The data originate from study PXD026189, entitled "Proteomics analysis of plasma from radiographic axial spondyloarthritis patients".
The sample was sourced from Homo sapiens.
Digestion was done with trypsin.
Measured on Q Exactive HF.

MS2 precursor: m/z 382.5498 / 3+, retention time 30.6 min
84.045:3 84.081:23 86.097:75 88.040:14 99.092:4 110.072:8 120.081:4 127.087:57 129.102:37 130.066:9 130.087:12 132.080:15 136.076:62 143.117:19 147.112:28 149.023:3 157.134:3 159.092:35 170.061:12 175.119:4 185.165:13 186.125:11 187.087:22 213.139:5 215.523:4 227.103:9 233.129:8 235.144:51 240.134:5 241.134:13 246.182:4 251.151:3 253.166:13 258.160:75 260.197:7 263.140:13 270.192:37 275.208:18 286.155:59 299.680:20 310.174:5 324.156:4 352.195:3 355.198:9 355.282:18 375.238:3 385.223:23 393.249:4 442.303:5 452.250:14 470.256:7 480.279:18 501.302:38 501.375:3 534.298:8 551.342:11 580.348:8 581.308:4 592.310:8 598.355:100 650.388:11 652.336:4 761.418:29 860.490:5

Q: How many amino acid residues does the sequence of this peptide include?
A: Residue count: 9.

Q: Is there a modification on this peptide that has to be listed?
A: No modifications to list.

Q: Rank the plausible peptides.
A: VWVYPPEKK
How sure: probable, 95%

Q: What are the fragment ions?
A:
mz,ion
84.045,immonium E-H2O
84.081,immonium K-NH3
129.102,y1-H2O
130.087,y1-NH3
136.076,immonium Y
147.112,y1
159.092,immonium W
227.103,internal PE
235.144,internal VY-CO
251.151,y4^2
258.160,a2
263.140,internal VY
275.208,y2
286.155,b2
299.680,y5^2
324.156,internal PPE
355.198,internal PEK
385.223,b3
452.250,internal PPEK
501.302,y4
580.348,y5-H2O
598.355,y5
761.418,y6
860.490,y7

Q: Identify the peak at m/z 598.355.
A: The peak at m/z 598.355 belongs to y5, i.e. the last 5 residues (PPEKK), charge 1+.

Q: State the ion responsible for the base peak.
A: The ion at m/z 598.355 is y5, corresponding to the last 5 residues (PPEKK), charge 1+.

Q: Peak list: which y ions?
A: y1, y2, y4, y5, y6 and y7.